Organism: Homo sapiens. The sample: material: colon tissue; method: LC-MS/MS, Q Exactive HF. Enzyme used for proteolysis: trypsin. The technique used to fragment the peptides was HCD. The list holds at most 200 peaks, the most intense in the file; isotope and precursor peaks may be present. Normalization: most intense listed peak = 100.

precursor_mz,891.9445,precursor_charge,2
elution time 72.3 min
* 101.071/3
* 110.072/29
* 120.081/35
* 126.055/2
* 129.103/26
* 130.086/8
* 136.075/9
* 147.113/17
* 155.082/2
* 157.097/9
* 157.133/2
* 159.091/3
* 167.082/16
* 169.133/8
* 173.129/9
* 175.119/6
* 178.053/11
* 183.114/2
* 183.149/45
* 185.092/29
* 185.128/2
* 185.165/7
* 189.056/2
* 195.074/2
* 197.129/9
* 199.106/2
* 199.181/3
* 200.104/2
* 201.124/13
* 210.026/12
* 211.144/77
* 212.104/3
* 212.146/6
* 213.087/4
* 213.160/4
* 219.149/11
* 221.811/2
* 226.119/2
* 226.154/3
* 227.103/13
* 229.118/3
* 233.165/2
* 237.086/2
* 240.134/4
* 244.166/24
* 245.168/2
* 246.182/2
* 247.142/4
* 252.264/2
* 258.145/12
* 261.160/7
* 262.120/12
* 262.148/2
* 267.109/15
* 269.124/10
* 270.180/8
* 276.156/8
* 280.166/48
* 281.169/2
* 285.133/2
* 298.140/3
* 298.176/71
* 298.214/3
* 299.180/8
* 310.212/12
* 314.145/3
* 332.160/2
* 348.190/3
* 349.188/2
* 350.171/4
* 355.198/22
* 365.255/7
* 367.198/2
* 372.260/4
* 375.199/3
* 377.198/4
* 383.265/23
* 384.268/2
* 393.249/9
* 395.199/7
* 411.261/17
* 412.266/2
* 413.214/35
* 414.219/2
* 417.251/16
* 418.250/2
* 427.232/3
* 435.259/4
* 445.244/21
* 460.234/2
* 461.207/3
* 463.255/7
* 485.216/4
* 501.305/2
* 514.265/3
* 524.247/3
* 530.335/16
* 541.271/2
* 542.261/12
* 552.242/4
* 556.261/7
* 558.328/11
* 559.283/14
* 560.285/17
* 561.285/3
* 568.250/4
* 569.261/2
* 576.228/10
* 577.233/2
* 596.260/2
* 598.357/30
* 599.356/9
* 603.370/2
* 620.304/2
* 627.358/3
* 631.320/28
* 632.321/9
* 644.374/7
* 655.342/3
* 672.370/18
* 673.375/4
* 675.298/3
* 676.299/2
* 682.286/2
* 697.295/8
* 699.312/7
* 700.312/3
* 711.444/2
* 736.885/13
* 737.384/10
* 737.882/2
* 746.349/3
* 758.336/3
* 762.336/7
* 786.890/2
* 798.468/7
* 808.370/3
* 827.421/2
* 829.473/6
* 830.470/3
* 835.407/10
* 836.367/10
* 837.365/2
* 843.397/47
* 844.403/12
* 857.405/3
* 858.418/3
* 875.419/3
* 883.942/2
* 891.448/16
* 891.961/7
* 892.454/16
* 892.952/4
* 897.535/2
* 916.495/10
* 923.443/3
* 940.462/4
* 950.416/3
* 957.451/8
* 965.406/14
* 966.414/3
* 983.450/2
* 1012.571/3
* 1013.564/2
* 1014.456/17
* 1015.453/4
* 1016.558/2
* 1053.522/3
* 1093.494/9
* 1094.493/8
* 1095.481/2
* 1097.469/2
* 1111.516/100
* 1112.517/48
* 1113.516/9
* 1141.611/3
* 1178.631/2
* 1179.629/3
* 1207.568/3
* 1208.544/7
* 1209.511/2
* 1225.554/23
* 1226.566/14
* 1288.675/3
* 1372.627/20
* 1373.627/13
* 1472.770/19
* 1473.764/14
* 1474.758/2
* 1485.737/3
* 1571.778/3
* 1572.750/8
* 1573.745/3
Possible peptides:
  LPSLFNPGNPDAFHEK	99%
Modifications: none
Formula: C82H119N21O24
Precursor error: +0.4 ppm
Source protein: Conserved oligomeric Golgi complex subunit 2 (COG2, Q14746)
Protein positions: 328-343
Organism: Homo sapiens
Precursor neutral mass: 1781.874 Da
Ions assigned: 110.072 = imm H, 120.081 = imm F, 129.103 = y1-H2O, 130.086 = y1-NH3, 147.113 = y1, 155.082 = int PG, 157.097 = int PS-CO, 167.082 = int PS-H2O, 173.129 = int SL-CO, 183.114 = int SL-H2O, 183.149 = a2, 185.092 = int PS, 201.124 = int SL, 211.144 = b2, 212.104 = int NP, 212.146 = b2 13C, 213.087 = int PD, 233.165 = int LF-CO, 258.145 = y2-H2O, 261.160 = int LF, 262.120 = int FN, 267.109 = int HE, 269.124 = int NPG, 270.180 = a3, 276.156 = y2, 280.166 = b3-H2O, 281.169 = b3-H2O 13C, 285.133 = int FH, 298.176 = b3, 299.180 = b3 13C, 348.190 = int SLF, 383.265 = a4, 384.268 = a4 13C, 393.249 = b4-H2O, 395.199 = y3-H2O, 411.261 = b4, 412.266 = b4 13C, 413.214 = y3, 414.219 = y3 13C, 445.244 = int PSLF, 485.216 = int AFHE, 530.335 = a5, 552.242 = int PGNPDA, 556.261 = y10++, 558.328 = b5, 560.285 = y4, 561.285 = y4 13C, 568.250 = int PDAFH, 631.320 = y5, 632.321 = y5 13C, 644.374 = a6, 655.342 = b6-NH3, 672.370 = b6, 673.375 = b6 13C, 697.295 = int PDAFHE, 746.349 = y6, 835.407 = y15++, 843.397 = y7, 844.403 = y7 13C, 957.451 = y8, 1014.456 = y9, 1015.453 = y9 13C, 1093.494 = y10-H2O, 1094.493 = y10-H2O 13C, 1111.516 = y10, 1112.517 = y10 13C, 1113.516 = y10 13C2, 1208.544 = y11-NH3, 1225.554 = y11, 1226.566 = y11 13C, 1372.627 = y12, 1373.627 = y12 13C, 1572.750 = y14, 1573.745 = y14 13C